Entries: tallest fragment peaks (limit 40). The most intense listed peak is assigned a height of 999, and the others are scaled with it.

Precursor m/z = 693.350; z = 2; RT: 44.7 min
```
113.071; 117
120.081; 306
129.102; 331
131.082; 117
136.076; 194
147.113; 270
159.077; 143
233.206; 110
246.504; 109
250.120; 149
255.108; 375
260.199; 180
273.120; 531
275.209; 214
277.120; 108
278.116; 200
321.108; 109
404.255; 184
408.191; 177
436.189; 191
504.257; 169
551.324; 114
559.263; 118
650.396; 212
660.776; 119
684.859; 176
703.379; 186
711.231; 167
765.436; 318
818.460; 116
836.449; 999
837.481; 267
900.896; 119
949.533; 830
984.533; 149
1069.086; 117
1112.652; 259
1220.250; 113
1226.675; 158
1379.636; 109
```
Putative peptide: GTNYLADVFEKK picked at isotope +1
P(correct): 0.85
Mods: none; Theoretical neutral mass: 1383.7034 Da; Matched intensity: 63%; Backbone bonds with an ion: 9 of 11; From protein: Protein S100-A7 (S100A7, P31151); Position in protein: 51-62; Taxon: Homo sapiens; Neutral mass: 1384.685 Da (M+1 peak)
Ion assignments: y1 at 147.113, y2 at 275.209, y3 at 404.255, y4 at 551.324, y5 at 650.396, y7 at 836.449, y8 at 949.533, b2 at 159.077, b3 at 273.120, b4 at 436.189, y1-H2O at 129.102, b3-H2O at 255.108, a2 at 131.082, a4 at 408.191, int. NY-CO at 250.120, int. FE at 277.120, int. NY at 278.116, imm. F at 120.081, imm. Y at 136.076

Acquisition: The analysed material came from Homo sapiens. Digestion was done with trypsin. The fragments were produced by HCD.